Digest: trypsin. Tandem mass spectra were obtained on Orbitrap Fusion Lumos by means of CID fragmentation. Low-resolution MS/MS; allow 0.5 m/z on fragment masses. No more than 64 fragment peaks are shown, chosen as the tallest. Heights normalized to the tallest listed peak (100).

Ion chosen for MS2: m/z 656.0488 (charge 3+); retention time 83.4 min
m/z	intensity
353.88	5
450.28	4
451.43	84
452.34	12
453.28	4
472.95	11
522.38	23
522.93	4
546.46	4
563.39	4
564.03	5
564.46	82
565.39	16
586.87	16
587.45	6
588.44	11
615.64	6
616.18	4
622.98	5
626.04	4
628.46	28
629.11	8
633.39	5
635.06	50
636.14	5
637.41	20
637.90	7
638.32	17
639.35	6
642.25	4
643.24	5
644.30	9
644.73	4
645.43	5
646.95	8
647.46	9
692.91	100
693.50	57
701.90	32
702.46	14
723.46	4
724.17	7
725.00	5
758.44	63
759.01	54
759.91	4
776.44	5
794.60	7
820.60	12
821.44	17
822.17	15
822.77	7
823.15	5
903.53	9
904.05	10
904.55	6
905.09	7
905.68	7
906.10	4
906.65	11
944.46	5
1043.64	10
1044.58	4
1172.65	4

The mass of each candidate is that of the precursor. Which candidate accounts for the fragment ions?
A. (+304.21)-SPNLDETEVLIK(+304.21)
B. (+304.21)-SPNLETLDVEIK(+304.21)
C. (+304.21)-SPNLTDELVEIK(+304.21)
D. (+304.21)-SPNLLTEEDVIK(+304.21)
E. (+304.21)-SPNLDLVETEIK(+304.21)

The answer is E. Counting the matched b and y ions gives 6 for A, 4 for B, 6 for C, 3 for D and 8 for E.

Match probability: 0.99
Fragment annotation: y1 451.43 | y1 isotope 452.34 | b6++ 472.95 | b7++ 522.38 | y2-H2O 546.46 | y2 564.46 | y2 isotope 565.39 | b8++ 586.87 | y8++ 626.04 | b9-H2O++ 628.46 | b9++ 637.41 | b10-H2O++ 692.91 | y3 693.50 | b10++ 701.90 | b11++ 758.44 | y4-H2O 776.44 | y4 794.60 | y5-NH3 906.65 | b6 944.46 | b7 1043.64 | b7 isotope 1044.58 | b8 1172.65